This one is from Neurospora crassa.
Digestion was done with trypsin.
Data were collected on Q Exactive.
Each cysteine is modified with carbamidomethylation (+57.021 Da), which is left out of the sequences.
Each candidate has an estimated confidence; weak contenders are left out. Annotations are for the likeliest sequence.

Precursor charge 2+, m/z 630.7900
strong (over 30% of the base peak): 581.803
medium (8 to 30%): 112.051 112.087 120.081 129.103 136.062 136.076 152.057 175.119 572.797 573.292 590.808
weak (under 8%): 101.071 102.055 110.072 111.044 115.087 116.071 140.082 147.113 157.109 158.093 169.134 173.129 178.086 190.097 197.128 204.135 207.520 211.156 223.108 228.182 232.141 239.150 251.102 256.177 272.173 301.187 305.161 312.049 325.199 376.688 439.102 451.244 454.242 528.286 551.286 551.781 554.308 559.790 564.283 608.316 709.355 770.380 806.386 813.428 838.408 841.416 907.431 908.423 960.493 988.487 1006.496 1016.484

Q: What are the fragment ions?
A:
175.119	y1+ +R
608.316	y6+
709.355	y7+ +T
838.408	y8+ +E
256.177	b2+ +RV
157.109	y1-H2O+
158.093	y1-NH3+
305.161	y2-NH3+
907.431	y9-H3PO4+
1006.496	y10-H3PO4+
239.150	b2-NH3+
325.199	b3-H3PO4+
454.242	b4-H3PO4+
770.380	b8-H3PO4+
841.416	b9-H3PO4+
988.487	b10-H3PO4+
228.182	a2+
581.803	parent-H3PO4++
102.055	immonium E
112.087	immonium R-NH3
120.081	immonium F

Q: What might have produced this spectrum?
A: RVS[Phospho]ETGTGAFR
Match confidence: 0.99